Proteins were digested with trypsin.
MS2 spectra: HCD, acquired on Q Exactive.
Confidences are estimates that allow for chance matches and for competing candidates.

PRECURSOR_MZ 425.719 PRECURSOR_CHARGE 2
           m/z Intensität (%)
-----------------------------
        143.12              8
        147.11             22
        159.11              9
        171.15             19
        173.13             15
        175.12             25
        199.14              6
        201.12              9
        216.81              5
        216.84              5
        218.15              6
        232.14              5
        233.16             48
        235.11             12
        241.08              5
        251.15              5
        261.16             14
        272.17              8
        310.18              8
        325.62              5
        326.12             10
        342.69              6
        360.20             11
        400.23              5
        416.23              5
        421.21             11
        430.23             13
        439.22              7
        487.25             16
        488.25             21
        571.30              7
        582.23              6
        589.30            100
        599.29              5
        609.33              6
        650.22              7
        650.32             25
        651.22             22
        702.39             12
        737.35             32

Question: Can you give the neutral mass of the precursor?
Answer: 849.423 Da [(m/z − 1.00728) × 2].

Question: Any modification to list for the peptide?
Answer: No modification to report.

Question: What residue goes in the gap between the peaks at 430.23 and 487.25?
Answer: The spacing comes out at 57.02. That corresponds to glycine (G), residue mass 57.02.

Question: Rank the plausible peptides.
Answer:
1) LSYGPGEK: very high

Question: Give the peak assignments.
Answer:
737.35  y7
147.11  y1
487.25  y5
173.13  a2
430.23  y4
421.21  b4
201.12  b2